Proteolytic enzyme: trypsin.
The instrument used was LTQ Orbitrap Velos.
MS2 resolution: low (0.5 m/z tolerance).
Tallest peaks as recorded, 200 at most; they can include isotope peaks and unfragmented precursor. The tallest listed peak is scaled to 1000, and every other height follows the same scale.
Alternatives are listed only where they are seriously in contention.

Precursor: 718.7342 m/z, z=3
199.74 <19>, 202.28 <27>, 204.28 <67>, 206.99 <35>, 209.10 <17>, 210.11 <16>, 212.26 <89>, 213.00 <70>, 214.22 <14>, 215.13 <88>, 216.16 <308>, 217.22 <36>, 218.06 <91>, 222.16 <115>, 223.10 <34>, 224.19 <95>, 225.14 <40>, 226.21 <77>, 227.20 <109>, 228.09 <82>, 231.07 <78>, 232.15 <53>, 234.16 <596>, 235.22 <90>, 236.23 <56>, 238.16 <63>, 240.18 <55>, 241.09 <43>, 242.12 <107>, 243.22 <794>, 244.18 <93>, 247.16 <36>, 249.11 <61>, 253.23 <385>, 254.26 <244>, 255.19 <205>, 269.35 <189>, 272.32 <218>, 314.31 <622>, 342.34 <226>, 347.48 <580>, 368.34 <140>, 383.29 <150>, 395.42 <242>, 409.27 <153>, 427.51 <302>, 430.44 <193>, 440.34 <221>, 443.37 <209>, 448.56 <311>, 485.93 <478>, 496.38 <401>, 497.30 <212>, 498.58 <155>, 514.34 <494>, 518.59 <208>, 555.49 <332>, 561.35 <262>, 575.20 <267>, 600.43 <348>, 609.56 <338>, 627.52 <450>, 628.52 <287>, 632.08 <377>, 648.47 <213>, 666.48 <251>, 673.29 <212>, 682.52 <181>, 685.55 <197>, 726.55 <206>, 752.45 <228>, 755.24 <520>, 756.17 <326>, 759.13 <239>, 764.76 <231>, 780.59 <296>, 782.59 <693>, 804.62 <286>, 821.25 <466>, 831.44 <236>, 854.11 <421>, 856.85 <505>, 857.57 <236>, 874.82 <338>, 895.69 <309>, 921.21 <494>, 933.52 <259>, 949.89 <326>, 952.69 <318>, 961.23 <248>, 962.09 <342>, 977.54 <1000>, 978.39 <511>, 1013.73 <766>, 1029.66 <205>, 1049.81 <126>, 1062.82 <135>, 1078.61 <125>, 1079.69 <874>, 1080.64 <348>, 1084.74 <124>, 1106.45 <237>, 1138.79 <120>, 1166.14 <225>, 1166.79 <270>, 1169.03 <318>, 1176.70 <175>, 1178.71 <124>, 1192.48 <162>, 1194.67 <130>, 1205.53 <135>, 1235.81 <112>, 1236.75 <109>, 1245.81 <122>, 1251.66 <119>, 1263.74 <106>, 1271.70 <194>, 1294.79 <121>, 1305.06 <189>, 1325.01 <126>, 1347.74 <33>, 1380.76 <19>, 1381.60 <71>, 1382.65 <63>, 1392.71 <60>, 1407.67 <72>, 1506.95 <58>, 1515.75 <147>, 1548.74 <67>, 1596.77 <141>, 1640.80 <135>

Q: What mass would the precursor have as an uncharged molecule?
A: 2153.181 Da, the result of (m/z minus 1.00728) times 3.

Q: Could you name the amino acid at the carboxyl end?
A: K, that is, lysine.

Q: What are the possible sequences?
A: TVLEALKHREQNSSLTLSK [99%]

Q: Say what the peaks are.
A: y2 = 234.16; b3 = 314.31; y3 = 347.48; y7^2 = 368.34; b4 = 443.37; y4 = 448.56; b5 = 514.34; y5 = 561.35; b6 = 627.52; y11^2 = 632.08; y6 = 648.47; y13^2 = 764.76; y14^2 = 821.25; y8-18 = 831.44; b15^2 = 854.11; y15^2 = 856.85; b16-18^2 = 895.69; y16^2 = 921.21; b17^2 = 961.23; y9 or y17^2 = 977.54; y10 = 1106.45; b13 = 1506.95; y14 = 1640.80

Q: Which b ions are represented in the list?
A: b3, b4, b5, b6, b13, b15 and b17.

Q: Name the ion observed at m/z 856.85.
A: m/z 856.85 is labelled y15^2, which refers to the last 15 residues (ALKHREQNSSLTLSK), charge 2+.